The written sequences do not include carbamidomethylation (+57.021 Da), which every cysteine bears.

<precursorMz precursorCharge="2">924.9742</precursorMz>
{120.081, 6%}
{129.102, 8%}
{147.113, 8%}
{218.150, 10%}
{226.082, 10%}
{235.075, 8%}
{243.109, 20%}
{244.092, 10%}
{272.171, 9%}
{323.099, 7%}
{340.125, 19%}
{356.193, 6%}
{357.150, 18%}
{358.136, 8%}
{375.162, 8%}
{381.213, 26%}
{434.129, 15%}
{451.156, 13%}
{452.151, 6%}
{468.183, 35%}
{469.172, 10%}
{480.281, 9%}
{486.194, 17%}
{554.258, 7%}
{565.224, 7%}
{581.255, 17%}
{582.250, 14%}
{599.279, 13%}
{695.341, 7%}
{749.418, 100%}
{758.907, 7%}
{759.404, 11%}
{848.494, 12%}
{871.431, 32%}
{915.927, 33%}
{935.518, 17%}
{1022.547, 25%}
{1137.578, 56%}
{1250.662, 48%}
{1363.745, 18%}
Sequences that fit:
#1 ENNQLLDSSVPATVYAK (very high, 99%)
Modified residues: none
Elemental formula: C80H129N21O29
Calculated monoisotopic mass: 1847.9265 Da
Explained intensity: 74%
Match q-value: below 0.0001
Neutral mass: 1847.934 Da
Peak annotations: 129.102 is y1-H2O; 147.113 is y1; 218.150 is y2; 226.082 is b2-H2O; 243.109 is internal-NQ; 244.092 is b2; 340.125 is b3-H2O; 356.193 is internal-NQL; 357.150 is internal-NNQ; 358.136 is b3; 381.213 is y3; 468.183 is b4-H2O; 469.172 is b4-NH3; 480.281 is y4; 486.194 is b4; 582.250 is b5-NH3; 599.279 is b5; 695.341 is b6-NH3; 749.418 is y7; 848.494 is y8; 935.518 is y9; 1022.547 is y10; 1137.578 is y11; 1250.662 is y12; 1363.745 is y13

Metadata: Protein cleavage by trypsin. Precursor fragmentation: HCD.